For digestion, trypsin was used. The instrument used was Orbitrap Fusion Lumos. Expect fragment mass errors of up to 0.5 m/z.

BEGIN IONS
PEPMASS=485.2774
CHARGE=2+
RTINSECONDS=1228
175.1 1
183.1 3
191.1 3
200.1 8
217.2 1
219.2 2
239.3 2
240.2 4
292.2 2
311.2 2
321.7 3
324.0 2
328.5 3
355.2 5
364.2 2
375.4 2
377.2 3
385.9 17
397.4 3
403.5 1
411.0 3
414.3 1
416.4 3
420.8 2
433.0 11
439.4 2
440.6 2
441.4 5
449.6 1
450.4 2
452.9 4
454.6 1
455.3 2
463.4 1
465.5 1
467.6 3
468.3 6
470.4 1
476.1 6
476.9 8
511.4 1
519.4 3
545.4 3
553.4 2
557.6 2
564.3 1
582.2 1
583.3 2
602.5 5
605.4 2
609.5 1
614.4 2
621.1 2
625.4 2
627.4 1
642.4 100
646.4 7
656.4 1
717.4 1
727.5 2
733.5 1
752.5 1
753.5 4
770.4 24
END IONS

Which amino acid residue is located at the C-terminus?
R, that is, arginine.

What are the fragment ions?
[(416.4, "y(4)+"), (545.4, "y(5)+"), (642.4, "y(6)+"), (770.4, "y(7)+"), (385.9, "y(7)++"), (200.1, "b(2)+"), (625.4, "y(6)-NH3+"), (753.5, "y(7)-NH3+"), (183.1, "b(2)-NH3+")]

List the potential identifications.
* AQKPELAGR | firm, 99%

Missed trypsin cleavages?
No missed cleavages.

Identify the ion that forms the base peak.
m/z 642.4 represents y(6)+, namely the last 6 residues (PELAGR), charge 1+.

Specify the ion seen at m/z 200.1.
Identity of m/z 200.1: b(2)+ - the first 2 residues (AQ), charge 1+.